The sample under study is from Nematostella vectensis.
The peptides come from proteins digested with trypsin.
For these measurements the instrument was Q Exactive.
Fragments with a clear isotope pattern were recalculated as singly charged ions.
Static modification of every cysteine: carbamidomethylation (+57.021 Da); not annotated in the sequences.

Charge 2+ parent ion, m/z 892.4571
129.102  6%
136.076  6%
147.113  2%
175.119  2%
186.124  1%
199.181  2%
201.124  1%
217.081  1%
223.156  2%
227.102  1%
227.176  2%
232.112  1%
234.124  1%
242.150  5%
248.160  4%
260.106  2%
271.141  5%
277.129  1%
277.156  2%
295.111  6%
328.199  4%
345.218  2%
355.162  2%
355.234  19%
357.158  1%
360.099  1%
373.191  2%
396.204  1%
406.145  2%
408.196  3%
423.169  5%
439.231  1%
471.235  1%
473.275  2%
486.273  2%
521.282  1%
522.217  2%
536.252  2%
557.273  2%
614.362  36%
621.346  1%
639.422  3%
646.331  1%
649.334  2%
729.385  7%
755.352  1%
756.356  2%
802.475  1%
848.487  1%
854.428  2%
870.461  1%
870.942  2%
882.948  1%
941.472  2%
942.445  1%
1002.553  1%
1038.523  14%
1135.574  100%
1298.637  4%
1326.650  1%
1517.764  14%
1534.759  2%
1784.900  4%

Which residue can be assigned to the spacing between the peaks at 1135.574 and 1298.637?
The gap comes to 163.063. The residue that fits is tyrosine (Y), residue mass 163.063.

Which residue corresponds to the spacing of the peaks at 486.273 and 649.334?
The separation is 163.061, consistent with tyrosine (Y) at residue mass 163.063.

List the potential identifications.
LLQMYPPPDDPAISAR (high)

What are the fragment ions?
136.08	imm(Y)
175.12	y1
199.18	a2
201.12	IS internal
227.18	b2
232.11	QM-CO internal
242.15	LQ internal
260.11	QM internal
295.11	MY internal
355.23	b3
373.19	LQM internal
423.17	QMY internal
471.24	y9 2+
486.27	b4
522.22	PPPDD internal
536.25	LQMY internal
614.36	y6
621.35	a5
649.33	b5
729.39	y7
941.47	y9
1038.52	y10
1135.57	y11
1298.64	y12

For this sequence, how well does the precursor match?
From the calculated m/z, 892.4560, an error of +1.2 ppm follows.